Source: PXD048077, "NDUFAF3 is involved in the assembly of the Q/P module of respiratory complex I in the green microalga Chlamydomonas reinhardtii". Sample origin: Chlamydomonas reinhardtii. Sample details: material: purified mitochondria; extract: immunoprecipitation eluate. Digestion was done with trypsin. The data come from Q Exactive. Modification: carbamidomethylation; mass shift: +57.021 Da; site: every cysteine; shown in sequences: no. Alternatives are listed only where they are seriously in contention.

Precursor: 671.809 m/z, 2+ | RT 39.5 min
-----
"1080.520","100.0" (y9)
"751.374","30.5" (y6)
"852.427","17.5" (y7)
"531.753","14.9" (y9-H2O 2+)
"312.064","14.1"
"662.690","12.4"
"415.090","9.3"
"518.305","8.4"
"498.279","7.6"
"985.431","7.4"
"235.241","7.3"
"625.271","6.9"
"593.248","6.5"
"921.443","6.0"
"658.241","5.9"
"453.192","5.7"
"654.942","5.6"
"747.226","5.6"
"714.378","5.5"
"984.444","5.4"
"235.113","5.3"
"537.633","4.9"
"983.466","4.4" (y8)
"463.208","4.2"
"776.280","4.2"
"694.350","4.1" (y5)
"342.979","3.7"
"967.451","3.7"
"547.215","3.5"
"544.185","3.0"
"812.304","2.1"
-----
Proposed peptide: DFPMTGYQEVR
Confidence in the match: high, 99%
PTMs: none; Chemical formula: C59H87N15O19S; Theoretical neutral mass: 1341.6023 Da; Cleavages seen: 5 of 10; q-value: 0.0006; Order not fixed by the main ion series: D1-F2, Y7-R11